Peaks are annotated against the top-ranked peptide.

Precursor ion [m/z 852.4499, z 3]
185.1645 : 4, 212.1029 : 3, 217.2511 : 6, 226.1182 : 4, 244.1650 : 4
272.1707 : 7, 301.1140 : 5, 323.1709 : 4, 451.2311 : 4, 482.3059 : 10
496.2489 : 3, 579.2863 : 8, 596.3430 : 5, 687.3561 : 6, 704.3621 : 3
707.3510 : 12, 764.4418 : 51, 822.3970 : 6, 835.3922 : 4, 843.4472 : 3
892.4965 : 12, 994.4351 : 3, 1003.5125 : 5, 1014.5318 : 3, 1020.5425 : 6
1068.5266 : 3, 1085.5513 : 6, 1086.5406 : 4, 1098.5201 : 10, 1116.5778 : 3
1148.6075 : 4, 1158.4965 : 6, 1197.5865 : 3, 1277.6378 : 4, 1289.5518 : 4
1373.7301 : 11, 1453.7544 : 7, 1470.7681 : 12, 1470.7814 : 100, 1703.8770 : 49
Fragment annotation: 272.1707 y2 +PR, 482.3059 y4 +PL, 596.3430 y5 +N, 764.4418 y7 +PA, 892.4965 y8 +Q, 1020.5425 y9 +Q, 1148.6075 y10 +Q, 1373.7301 y12 +PQ, 687.3561 y12^2, 1470.7814 y13 +P, 704.3621 b6, 1014.5318 b9 +PNV, 1085.5513 b10 +A, 1003.5125 y9-NH3, 1453.7544 y13-NH3, 1068.5266 b10-NH3, 185.1645 a2, 212.1029 int NP, 226.1182 int PQ, 323.1709 int PPQ, 451.2311 int PPQQ, 579.2863 int PPQQQ
Putative peptide: LVTFENPNVAPPQQQQPANPLPR
Estimated confidence: very strong, 99%
Also possible: none close
Modified residues: none
Chemical formula: C114H179N33O34
Mass error: -0.5 ppm
Matched intensity: 65%
Bonds covered: 11 of 22
From protein: Protein transport protein Sec31A (sec31b, A0AB32U4U0)
Protein's organism: Danio rerio
Stretches of unproven order: L1-N6, P7-V9, P12-Q13, P17-A18, P20-L21, P22-R23

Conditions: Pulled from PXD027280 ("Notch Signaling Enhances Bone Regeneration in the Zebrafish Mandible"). Derived from Danio rerio. The study asks how Notch signaling affects bone regeneration after mandibular injury in zebrafish, using pharmacological Notch inhibition and conditional transgenic Notch stimulation. Proteomics of the regenerating mandible tissue was used to examine how Notch shapes the metabolic landscape of the callus. Protein cleavage by trypsin. MS/MS acquired on Q Exactive HF. Charge deconvolution was applied to those fragments whose charge was readable.